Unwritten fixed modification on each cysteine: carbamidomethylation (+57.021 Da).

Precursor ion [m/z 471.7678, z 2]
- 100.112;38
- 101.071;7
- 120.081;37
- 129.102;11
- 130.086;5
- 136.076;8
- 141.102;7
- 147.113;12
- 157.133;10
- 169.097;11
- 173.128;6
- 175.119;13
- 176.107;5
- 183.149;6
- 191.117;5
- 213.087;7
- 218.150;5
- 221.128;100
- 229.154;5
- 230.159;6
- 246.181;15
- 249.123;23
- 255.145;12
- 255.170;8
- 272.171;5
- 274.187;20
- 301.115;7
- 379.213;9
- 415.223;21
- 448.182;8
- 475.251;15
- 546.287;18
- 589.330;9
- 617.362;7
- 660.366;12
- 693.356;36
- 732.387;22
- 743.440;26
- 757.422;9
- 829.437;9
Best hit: LPDELVTR - fairly high
Calculated monoisotopic mass: 941.5182 Da; Error: +3.0 ppm; Matched intensity: 13%; Taxon: Mycobacterium tuberculosis; Order not fixed by the main ion series: E4-T7
Labelled peaks: 732.387 -> y6+ | 415.223 -> y7++ | 175.119 -> y1+ | 829.437 -> y7+ | 617.362 -> y5+ | 183.149 -> a2+

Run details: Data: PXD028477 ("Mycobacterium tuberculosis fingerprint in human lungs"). The study covers Homo sapiens and Mycobacterium tuberculosis H37Rv. Cleaved with trypsin. Note that the instrument was Q Exactive HF-X.